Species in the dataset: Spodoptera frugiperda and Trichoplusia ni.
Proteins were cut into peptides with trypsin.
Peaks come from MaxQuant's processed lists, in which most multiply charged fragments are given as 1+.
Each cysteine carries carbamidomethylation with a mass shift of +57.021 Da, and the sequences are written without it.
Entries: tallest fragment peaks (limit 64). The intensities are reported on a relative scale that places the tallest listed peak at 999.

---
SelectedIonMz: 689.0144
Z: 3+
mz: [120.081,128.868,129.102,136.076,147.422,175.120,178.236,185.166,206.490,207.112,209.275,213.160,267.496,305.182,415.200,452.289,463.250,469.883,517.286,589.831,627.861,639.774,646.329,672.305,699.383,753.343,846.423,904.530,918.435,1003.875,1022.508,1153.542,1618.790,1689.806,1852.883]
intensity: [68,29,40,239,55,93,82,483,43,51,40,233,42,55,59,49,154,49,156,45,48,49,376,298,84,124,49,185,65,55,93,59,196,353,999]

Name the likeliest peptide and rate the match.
{"LVYALNTHMHADHVTGTGK": "99%"}

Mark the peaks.
129.102 y1-H2O
136.076 Imm-Y
185.166 a2
213.160 b2
305.182 y3
463.250 y5
699.383 y7
753.343 y14++
918.435 y17-NH3++
1022.508 y10
1153.542 y11
1618.790 y15
1689.806 y16
1852.883 y17

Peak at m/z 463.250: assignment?
Peak at m/z 463.250, assigned y5: the last 5 residues (TGTGK), charge 1+.